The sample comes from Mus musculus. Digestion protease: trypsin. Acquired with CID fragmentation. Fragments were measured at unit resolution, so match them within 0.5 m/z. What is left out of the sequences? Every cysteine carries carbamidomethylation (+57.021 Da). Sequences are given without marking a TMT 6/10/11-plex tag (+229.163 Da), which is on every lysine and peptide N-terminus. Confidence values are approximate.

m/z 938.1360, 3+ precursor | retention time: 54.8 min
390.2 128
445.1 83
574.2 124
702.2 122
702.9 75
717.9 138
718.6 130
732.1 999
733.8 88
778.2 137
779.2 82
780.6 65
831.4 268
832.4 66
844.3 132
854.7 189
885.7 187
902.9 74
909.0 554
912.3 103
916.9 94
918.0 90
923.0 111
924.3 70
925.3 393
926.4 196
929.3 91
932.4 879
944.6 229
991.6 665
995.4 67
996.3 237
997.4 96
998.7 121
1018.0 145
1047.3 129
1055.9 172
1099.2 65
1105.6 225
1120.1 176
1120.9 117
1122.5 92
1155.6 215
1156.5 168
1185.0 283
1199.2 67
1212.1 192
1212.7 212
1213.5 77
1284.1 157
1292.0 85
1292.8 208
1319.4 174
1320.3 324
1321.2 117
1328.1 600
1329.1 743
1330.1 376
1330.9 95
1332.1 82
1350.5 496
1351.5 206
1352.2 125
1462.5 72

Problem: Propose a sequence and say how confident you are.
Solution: CLAQECNKPQEAFGFEQAAR
How sure: confident, 99%

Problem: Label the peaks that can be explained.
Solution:
b1	390.2
y4	445.1
y5 or b3	574.2
b4	702.2
b8²⁺	732.1
y7	778.2
y7+i	779.2
b9²⁺	780.6
b5	831.4
b5+i	832.4
b10²⁺	844.3
y13²⁺	854.7
b11²⁺	909.0
y8	925.3
y8+i	926.4
precursor-H2O³⁺	932.4
b12²⁺	944.6
y15²⁺	991.6
y9	996.3
y9+i	997.4
b13²⁺	1018.0
y16²⁺	1055.9
b7	1105.6
y17²⁺ or b15²⁺	1120.1
y18²⁺	1155.6
b16²⁺	1185.0
y19²⁺	1212.1
b18²⁺	1284.1
b19²⁺	1319.4
y12	1350.5
y12+i	1351.5
b8	1462.5

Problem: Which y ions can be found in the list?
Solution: y4, y7, y8, y9, y12, y13, y15, y16, y18 and y19.

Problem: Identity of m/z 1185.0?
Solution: At m/z 1185.0: b16²⁺, corresponding to the first 16 residues (CLAQECNKPQEAFGFE), charge 2+.

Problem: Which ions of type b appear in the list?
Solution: b1, b4, b5, b7, b8, b9, b10, b11, b12, b13, b16, b18 and b19.

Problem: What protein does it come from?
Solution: Lysine-specific demethylase 5B (Kdm5b, Q80Y84), residues 356 to 375.